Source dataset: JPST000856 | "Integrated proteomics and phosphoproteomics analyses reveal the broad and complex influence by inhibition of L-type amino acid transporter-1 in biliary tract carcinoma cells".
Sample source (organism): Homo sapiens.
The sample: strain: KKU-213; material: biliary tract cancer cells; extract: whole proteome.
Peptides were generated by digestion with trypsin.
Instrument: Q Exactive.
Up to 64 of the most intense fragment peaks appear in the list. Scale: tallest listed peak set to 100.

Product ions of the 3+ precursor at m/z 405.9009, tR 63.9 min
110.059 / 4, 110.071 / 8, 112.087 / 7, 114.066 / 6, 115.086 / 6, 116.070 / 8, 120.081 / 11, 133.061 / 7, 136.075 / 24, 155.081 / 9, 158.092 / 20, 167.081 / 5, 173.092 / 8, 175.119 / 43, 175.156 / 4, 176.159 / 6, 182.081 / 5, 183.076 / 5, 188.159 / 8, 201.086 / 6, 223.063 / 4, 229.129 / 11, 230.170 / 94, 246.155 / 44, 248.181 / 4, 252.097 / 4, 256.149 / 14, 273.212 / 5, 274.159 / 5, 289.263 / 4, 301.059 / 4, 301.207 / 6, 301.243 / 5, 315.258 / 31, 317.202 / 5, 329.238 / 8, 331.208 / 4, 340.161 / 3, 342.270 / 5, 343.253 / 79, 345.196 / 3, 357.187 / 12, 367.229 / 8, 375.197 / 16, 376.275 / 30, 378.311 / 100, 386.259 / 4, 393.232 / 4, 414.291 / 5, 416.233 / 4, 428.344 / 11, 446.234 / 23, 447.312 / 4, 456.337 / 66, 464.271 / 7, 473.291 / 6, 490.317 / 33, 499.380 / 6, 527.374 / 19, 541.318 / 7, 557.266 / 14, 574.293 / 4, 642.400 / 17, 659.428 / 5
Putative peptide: [TMT6plex]-LLADQAEAR (99%)
Molecular formula: C49[13C]4H91N14[15N]O17
Species: Homo sapiens
Observed mass: 1214.681 Da
Order not shown by the fragments: none
Annotation: 230.170 -> whole tag | 343.253 -> b1 | 456.337 -> b2 | 246.155 -> y2 | 175.119 -> y1 | 315.258 -> a1 | 446.234 -> y4 | 158.092 -> y1-NH3 | 527.374 -> b3 | 642.400 -> b4 | 375.197 -> y3 | 557.266 -> y5-NH3 | 357.187 -> y3-H2O | 428.344 -> a2 | 229.129 -> y2-NH3 | 173.092 -> AE-CO internal | 112.087 -> imm(R-NH3) | 499.380 -> a3 | 201.086 -> AE internal | 183.076 -> AE-H2O internal | 574.293 -> y5